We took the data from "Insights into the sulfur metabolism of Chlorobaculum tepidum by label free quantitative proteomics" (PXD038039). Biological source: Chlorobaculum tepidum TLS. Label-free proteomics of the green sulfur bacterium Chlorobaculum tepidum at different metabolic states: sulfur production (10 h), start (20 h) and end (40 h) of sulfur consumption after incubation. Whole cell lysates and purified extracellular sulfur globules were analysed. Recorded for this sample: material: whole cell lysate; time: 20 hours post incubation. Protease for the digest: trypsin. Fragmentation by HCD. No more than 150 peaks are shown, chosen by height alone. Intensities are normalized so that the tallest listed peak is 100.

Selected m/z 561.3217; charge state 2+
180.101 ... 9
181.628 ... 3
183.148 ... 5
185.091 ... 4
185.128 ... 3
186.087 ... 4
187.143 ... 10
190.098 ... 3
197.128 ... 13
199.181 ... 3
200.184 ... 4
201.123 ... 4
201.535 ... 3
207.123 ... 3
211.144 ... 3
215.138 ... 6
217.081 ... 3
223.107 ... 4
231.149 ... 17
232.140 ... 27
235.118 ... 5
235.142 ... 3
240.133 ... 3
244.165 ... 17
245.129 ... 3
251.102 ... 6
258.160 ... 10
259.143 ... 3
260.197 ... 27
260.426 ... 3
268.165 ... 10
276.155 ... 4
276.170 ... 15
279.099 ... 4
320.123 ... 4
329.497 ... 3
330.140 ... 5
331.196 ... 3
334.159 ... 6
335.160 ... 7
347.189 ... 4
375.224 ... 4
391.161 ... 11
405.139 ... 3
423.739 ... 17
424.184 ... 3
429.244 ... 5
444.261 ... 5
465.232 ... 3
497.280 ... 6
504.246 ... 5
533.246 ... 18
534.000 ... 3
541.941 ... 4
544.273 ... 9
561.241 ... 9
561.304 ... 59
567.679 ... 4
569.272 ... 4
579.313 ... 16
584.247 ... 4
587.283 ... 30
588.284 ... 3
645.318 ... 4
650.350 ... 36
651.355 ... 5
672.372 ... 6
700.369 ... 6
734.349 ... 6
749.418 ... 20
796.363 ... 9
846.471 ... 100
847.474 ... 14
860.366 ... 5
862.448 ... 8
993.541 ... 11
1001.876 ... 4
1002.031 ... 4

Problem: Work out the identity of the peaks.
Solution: PV internal = 197.128 | FP internal = 245.129 | b2-H2O = 258.160 | b2-NH3 = 259.143 | y2 = 260.197 | PVA internal = 268.165 | b2 = 276.170 | GFD internal = 320.123 | y3 = 375.224 | AGFD internal = 391.161 | y8 2+ = 423.739 | y5 = 579.313 | PVAGFD internal = 587.283 | PVAGFD internal M+1 = 588.284 | y6 = 650.350 | y6 M+1 = 651.355 | y7 = 749.418 | y8 = 846.471 | y8 M+1 = 847.474 | b8 = 862.448 | y9 = 993.541

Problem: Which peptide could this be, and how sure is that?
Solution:
1. KFPVAGFDIK, probability 0.99

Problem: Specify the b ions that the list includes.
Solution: b2 and b8.

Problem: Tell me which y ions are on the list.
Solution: y2, y3, y5, y6, y7, y8 and y9.

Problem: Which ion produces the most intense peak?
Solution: m/z 846.471 corresponds to y8, i.e. the last 8 residues (PVAGFDIK), charge 1+.